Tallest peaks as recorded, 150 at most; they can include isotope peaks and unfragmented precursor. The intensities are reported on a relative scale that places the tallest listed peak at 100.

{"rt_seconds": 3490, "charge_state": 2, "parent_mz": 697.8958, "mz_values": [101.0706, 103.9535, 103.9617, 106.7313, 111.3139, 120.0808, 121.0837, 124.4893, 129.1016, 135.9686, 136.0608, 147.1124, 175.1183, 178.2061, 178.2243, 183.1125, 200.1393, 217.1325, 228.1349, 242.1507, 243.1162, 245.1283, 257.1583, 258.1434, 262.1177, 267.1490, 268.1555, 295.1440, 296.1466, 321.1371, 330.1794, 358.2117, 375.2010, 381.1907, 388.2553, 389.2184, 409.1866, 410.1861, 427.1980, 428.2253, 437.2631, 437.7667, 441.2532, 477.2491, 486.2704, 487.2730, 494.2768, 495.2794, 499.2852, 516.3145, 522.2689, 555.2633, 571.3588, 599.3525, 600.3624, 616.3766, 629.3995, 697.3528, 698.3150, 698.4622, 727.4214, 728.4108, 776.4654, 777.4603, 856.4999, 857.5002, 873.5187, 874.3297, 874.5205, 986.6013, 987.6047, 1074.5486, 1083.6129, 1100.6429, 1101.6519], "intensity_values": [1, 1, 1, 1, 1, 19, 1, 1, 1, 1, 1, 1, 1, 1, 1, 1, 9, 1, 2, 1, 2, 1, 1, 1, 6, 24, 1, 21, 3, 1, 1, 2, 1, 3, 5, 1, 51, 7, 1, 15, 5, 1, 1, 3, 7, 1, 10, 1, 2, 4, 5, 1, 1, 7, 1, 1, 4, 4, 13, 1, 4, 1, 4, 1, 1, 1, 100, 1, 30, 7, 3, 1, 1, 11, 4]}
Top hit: FFNIPFLQLQK [almost certain]
Modifications: none; Calculated mass: 1393.7758 Da; Share of listed intensity explained: 86%; Bonds covered: 8 of 10; Residues whose order the peaks leave open: L9-Q10
What each peak is:
mz,ion
147.1124,y1
388.2553,y3
516.3145,y4
629.3995,y5
776.4654,y6
873.5187,y7
437.2631,y7^2
986.6013,y8
1100.6429,y9
295.1440,b2
409.1866,b3
522.2689,b4
129.1016,y1-18
257.1583,y2-18
258.1434,y2-17
499.2852,y4-17
856.4999,y7-17
1083.6129,y9-17
267.1490,a2
381.1907,a3
494.2768,a4
200.1393,int(NI-28)
217.1325,int(PF-28)
228.1349,int(NI)
242.1507,int(LQ)
245.1283,int(PF)
262.1177,int(FN)
358.2117,int(IPF)
375.2010,int(FNI)
389.2184,int(FLQ)
486.2704,int(PFLQ)
599.3525,int(PFLQL)
101.0706,immonium Q
120.0808,immonium F
121.0837,immonium F 13C
296.1466,b2 13C
410.1861,b3 13C
437.7667,y7^2 13C
487.2730,int(PFLQ) 13C
495.2794,a4 13C
857.5002,y7-17 13C
874.5205,y7 13C
987.6047,y8 13C
1101.6519,y9 13C

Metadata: Sample conditions: run type: standard; material: synthetic tryptic peptide pool. Acquired on Orbitrap Fusion ETD with HCD. These are synthetic peptides, not a digest.